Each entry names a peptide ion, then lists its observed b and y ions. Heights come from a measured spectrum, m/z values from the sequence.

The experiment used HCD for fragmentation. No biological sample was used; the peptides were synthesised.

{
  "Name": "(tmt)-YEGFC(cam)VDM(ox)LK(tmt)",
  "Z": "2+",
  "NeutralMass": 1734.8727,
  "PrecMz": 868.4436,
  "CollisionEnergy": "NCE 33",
  "data": [
  {"moz": 376.28, "I": 100.0, "annotation": "y(1)"},
  {"moz": 393.23, "I": 82.4, "annotation": "b(1)"},
  {"moz": 489.36, "I": 36.5, "annotation": "y(2)"},
  {"moz": 522.28, "I": 90.5, "annotation": "b(2)"},
  {"moz": 579.30, "I": 36.5, "annotation": "b(3)"},
  {"moz": 636.40, "I": 36.5, "annotation": "y(3)"},
  {"moz": 726.37, "I": 40.6, "annotation": "b(4)"},
  {"moz": 751.42, "I": 13.5, "annotation": "y(4)"},
  {"moz": 850.49, "I": 6.8, "annotation": "y(5)"},
  {"moz": 886.40, "I": 33.8, "annotation": "b(5)"},
  {"moz": 985.47, "I": 23.0, "annotation": "b(6)"},
  {"moz": 1010.52, "I": 5.4, "annotation": "y(6)"},
  {"moz": 1100.49, "I": 91.9, "annotation": "b(7)"},
  {"moz": 1214.61, "I": 6.8, "annotation": "y(8)"},
  {"moz": 1247.53, "I": 4.1, "annotation": "b(8)"},
  {"moz": 1343.65, "I": 5.4, "annotation": "y(9)"},
  {"moz": 1360.61, "I": 2.7, "annotation": "b(9)"}
]
}

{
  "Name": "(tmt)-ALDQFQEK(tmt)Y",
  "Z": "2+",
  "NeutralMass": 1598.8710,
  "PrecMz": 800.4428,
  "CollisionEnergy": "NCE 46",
  "data": [
  {"moz": 301.21, "I": 74.0, "annotation": "b(1)"},
  {"moz": 414.29, "I": 25.0, "annotation": "b(2)"},
  {"moz": 529.32, "I": 100.0, "annotation": "b(3)"},
  {"moz": 539.34, "I": 14.0, "annotation": "y(2)"},
  {"moz": 657.38, "I": 26.0, "annotation": "b(4)"},
  {"moz": 668.38, "I": 5.0, "annotation": "y(3)"},
  {"moz": 796.44, "I": 3.0, "annotation": "y(4)"},
  {"moz": 804.45, "I": 7.0, "annotation": "b(5)"},
  {"moz": 932.50, "I": 5.0, "annotation": "b(6)"},
  {"moz": 943.51, "I": 2.0, "annotation": "y(5)"},
  {"moz": 1061.55, "I": 2.0, "annotation": "b(7)"},
  {"moz": 1071.57, "I": 1.0, "annotation": "y(6)"}
]
}

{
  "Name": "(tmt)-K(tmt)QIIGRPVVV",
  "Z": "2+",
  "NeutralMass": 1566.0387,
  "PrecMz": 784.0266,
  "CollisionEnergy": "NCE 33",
  "data": [
  {"moz": 118.09, "I": 2.2, "annotation": "y(1)"},
  {"moz": 217.15, "I": 5.6, "annotation": "y(2)"},
  {"moz": 413.28, "I": 12.4, "annotation": "y(4)"},
  {"moz": 499.84, "I": 3.4, "annotation": "b(5)^2"},
  {"moz": 569.38, "I": 44.9, "annotation": "y(5)"},
  {"moz": 577.89, "I": 100.0, "annotation": "b(6)^2"},
  {"moz": 587.43, "I": 23.6, "annotation": "b(1)"},
  {"moz": 626.40, "I": 14.6, "annotation": "y(6)"},
  {"moz": 675.95, "I": 22.5, "annotation": "b(8)^2"},
  {"moz": 715.49, "I": 12.4, "annotation": "b(2)"},
  {"moz": 725.49, "I": 44.9, "annotation": "b(9)^2"},
  {"moz": 739.48, "I": 9.0, "annotation": "y(7)"},
  {"moz": 828.57, "I": 11.2, "annotation": "b(3)"},
  {"moz": 852.57, "I": 6.7, "annotation": "y(8)"},
  {"moz": 941.65, "I": 13.5, "annotation": "b(4)"},
  {"moz": 980.63, "I": 19.1, "annotation": "y(9)"}
]
}

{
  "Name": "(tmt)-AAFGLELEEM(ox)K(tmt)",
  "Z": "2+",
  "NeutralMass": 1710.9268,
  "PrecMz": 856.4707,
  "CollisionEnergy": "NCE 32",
  "data": [
  {"moz": 301.21, "I": 85.0, "annotation": "b(1)"},
  {"moz": 372.24, "I": 100.0, "annotation": "b(2)"},
  {"moz": 376.28, "I": 59.0, "annotation": "y(1)"},
  {"moz": 519.31, "I": 64.0, "annotation": "b(3)"},
  {"moz": 523.31, "I": 17.0, "annotation": "y(2)"},
  {"moz": 576.33, "I": 47.0, "annotation": "b(4)"},
  {"moz": 652.35, "I": 16.0, "annotation": "y(3)"},
  {"moz": 689.42, "I": 44.0, "annotation": "b(5)"},
  {"moz": 818.46, "I": 73.0, "annotation": "b(6)"},
  {"moz": 894.48, "I": 13.0, "annotation": "y(5)"},
  {"moz": 931.55, "I": 29.0, "annotation": "b(7)"},
  {"moz": 1023.52, "I": 9.0, "annotation": "y(6)"},
  {"moz": 1060.59, "I": 38.0, "annotation": "b(8)"},
  {"moz": 1136.61, "I": 3.0, "annotation": "y(7)"},
  {"moz": 1189.63, "I": 29.0, "annotation": "b(9)"},
  {"moz": 1193.63, "I": 12.0, "annotation": "y(8)"},
  {"moz": 1336.67, "I": 5.0, "annotation": "b(10)"},
  {"moz": 1340.70, "I": 8.0, "annotation": "y(9)"},
  {"moz": 1411.73, "I": 7.0, "annotation": "y(10)"}
]
}

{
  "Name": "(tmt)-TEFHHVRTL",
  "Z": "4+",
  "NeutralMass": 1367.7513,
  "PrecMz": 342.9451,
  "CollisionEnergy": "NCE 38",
  "data": [
  {"moz": 132.10, "I": 5.7, "annotation": "y(1)"},
  {"moz": 233.15, "I": 8.6, "annotation": "y(2)"},
  {"moz": 331.22, "I": 82.9, "annotation": "b(1)"},
  {"moz": 381.72, "I": 20.0, "annotation": "y(6)^2"},
  {"moz": 389.25, "I": 34.3, "annotation": "y(3)"},
  {"moz": 460.26, "I": 45.7, "annotation": "b(2)"},
  {"moz": 488.32, "I": 65.7, "annotation": "y(4)"},
  {"moz": 607.33, "I": 11.4, "annotation": "b(3)"},
  {"moz": 625.38, "I": 100.0, "annotation": "y(5)"},
  {"moz": 744.39, "I": 8.6, "annotation": "b(4)"},
  {"moz": 762.44, "I": 2.9, "annotation": "y(6)"}
]
}

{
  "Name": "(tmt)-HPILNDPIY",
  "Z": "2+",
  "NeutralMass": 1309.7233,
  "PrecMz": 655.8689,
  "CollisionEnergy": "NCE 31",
  "data": [
  {"moz": 182.08, "I": 2.0, "annotation": "y(1)"},
  {"moz": 295.17, "I": 3.0, "annotation": "y(2)"},
  {"moz": 345.73, "I": 8.0, "annotation": "b(4)^2"},
  {"moz": 367.23, "I": 33.0, "annotation": "b(1)"},
  {"moz": 392.22, "I": 13.0, "annotation": "y(3)"},
  {"moz": 402.75, "I": 6.0, "annotation": "b(5)^2"},
  {"moz": 460.26, "I": 100.0, "annotation": "b(6)^2"},
  {"moz": 464.28, "I": 3.0, "annotation": "b(2)"},
  {"moz": 507.24, "I": 2.0, "annotation": "y(4)"},
  {"moz": 508.79, "I": 26.0, "annotation": "b(7)^2"},
  {"moz": 565.33, "I": 2.0, "annotation": "b(8)^2"},
  {"moz": 577.37, "I": 23.0, "annotation": "b(3)"},
  {"moz": 690.45, "I": 11.0, "annotation": "b(4)"},
  {"moz": 804.49, "I": 12.0, "annotation": "b(5)"},
  {"moz": 919.52, "I": 55.0, "annotation": "b(6)"},
  {"moz": 1016.57, "I": 2.0, "annotation": "b(7)"},
  {"moz": 1129.66, "I": 2.0, "annotation": "b(8)"}
]
}

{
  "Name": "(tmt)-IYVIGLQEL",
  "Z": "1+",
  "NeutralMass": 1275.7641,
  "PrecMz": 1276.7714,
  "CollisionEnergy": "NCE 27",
  "data": [
  {"moz": 343.25, "I": 20.0, "annotation": "b(1)"},
  {"moz": 389.20, "I": 3.0, "annotation": "y(3)"},
  {"moz": 506.32, "I": 32.0, "annotation": "b(2)"},
  {"moz": 559.31, "I": 1.0, "annotation": "y(5)"},
  {"moz": 605.39, "I": 78.0, "annotation": "b(3)"},
  {"moz": 672.39, "I": 7.0, "annotation": "y(6)"},
  {"moz": 718.47, "I": 100.0, "annotation": "b(4)"},
  {"moz": 771.46, "I": 2.0, "annotation": "y(7)"},
  {"moz": 775.49, "I": 45.0, "annotation": "b(5)"},
  {"moz": 888.58, "I": 69.0, "annotation": "b(6)"},
  {"moz": 934.52, "I": 7.0, "annotation": "y(8)"},
  {"moz": 1016.63, "I": 48.0, "annotation": "b(7)"},
  {"moz": 1145.68, "I": 48.0, "annotation": "b(8)"}
]
}

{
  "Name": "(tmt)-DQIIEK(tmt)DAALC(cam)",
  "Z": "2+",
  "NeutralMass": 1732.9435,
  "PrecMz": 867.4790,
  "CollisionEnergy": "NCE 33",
  "data": [
  {"moz": 179.05, "I": 7.0, "annotation": "y(1)"},
  {"moz": 292.13, "I": 2.0, "annotation": "y(2)"},
  {"moz": 345.20, "I": 23.0, "annotation": "b(1)"},
  {"moz": 473.26, "I": 19.0, "annotation": "b(2)"},
  {"moz": 586.34, "I": 19.0, "annotation": "b(3)"},
  {"moz": 593.37, "I": 12.0, "annotation": "b(6)^2"},
  {"moz": 650.88, "I": 100.0, "annotation": "b(7)^2"},
  {"moz": 686.40, "I": 43.0, "annotation": "b(8)^2"},
  {"moz": 699.42, "I": 14.0, "annotation": "b(4)"},
  {"moz": 721.92, "I": 92.0, "annotation": "b(9)^2"},
  {"moz": 778.46, "I": 54.0, "annotation": "b(10)^2"},
  {"moz": 828.47, "I": 14.0, "annotation": "b(5)"},
  {"moz": 906.49, "I": 8.0, "annotation": "y(6)"},
  {"moz": 1035.53, "I": 11.0, "annotation": "y(7)"},
  {"moz": 1148.62, "I": 10.0, "annotation": "y(8)"},
  {"moz": 1261.70, "I": 5.0, "annotation": "y(9)"},
  {"moz": 1300.75, "I": 3.0, "annotation": "b(7)"},
  {"moz": 1371.79, "I": 3.0, "annotation": "b(8)"},
  {"moz": 1389.76, "I": 5.0, "annotation": "y(10)"},
  {"moz": 1442.83, "I": 1.0, "annotation": "b(9)"}
]
}

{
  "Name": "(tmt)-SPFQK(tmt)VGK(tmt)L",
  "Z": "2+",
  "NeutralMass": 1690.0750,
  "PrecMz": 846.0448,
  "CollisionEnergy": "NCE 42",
  "data": [
  {"moz": 317.20, "I": 100.0, "annotation": "b(1)"},
  {"moz": 414.26, "I": 3.0, "annotation": "b(2)"},
  {"moz": 489.36, "I": 13.0, "annotation": "y(2)"},
  {"moz": 501.86, "I": 2.0, "annotation": "y(5)^2"},
  {"moz": 523.82, "I": 9.0, "annotation": "b(5)^2"},
  {"moz": 546.38, "I": 51.0, "annotation": "y(3)"},
  {"moz": 561.32, "I": 20.0, "annotation": "b(3)"},
  {"moz": 565.89, "I": 4.0, "annotation": "y(6)^2"},
  {"moz": 639.42, "I": 4.0, "annotation": "y(7)^2"},
  {"moz": 645.45, "I": 36.0, "annotation": "y(4)"},
  {"moz": 687.95, "I": 35.0, "annotation": "y(8)^2"},
  {"moz": 689.38, "I": 29.0, "annotation": "b(4)"},
  {"moz": 780.50, "I": 5.0, "annotation": "b(8)^2"},
  {"moz": 1002.71, "I": 15.0, "annotation": "y(5)"},
  {"moz": 1046.64, "I": 30.0, "annotation": "b(5)"},
  {"moz": 1130.77, "I": 7.0, "annotation": "y(6)"},
  {"moz": 1145.71, "I": 15.0, "annotation": "b(6)"},
  {"moz": 1202.73, "I": 4.0, "annotation": "b(7)"},
  {"moz": 1277.83, "I": 6.0, "annotation": "y(7)"},
  {"moz": 1374.89, "I": 25.0, "annotation": "y(8)"}
]
}

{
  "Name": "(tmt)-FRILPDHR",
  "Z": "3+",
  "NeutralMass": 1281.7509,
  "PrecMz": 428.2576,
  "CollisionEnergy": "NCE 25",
  "data": [
  {"moz": 175.12, "I": 11.0, "annotation": "y(1)"},
  {"moz": 262.63, "I": 1.0, "annotation": "y(4)^2"},
  {"moz": 267.17, "I": 3.0, "annotation": "b(2)^2"},
  {"moz": 312.18, "I": 54.0, "annotation": "y(2)"},
  {"moz": 380.26, "I": 2.0, "annotation": "b(4)^2"},
  {"moz": 486.30, "I": 100.0, "annotation": "b(6)^2"},
  {"moz": 524.26, "I": 4.0, "annotation": "y(4)"},
  {"moz": 554.83, "I": 7.0, "annotation": "b(7)^2"}
]
}

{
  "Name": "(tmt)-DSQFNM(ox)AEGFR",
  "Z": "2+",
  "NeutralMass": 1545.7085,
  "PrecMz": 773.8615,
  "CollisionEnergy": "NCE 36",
  "data": [
  {"moz": 175.12, "I": 65.0, "annotation": "y(1)"},
  {"moz": 322.19, "I": 4.0, "annotation": "y(2)"},
  {"moz": 345.20, "I": 75.0, "annotation": "b(1)"},
  {"moz": 379.21, "I": 100.0, "annotation": "y(3)"},
  {"moz": 432.23, "I": 24.0, "annotation": "b(2)"},
  {"moz": 508.25, "I": 11.0, "annotation": "y(4)"},
  {"moz": 560.29, "I": 50.0, "annotation": "b(3)"},
  {"moz": 579.29, "I": 32.0, "annotation": "y(5)"},
  {"moz": 707.36, "I": 37.0, "annotation": "b(4)"},
  {"moz": 821.40, "I": 48.0, "annotation": "b(5)"},
  {"moz": 968.43, "I": 3.0, "annotation": "b(6)"},
  {"moz": 1039.47, "I": 3.0, "annotation": "b(7)"},
  {"moz": 1168.51, "I": 6.0, "annotation": "b(8)"},
  {"moz": 1202.53, "I": 7.0, "annotation": "y(10)"},
  {"moz": 1225.54, "I": 3.0, "annotation": "b(9)"}
]
}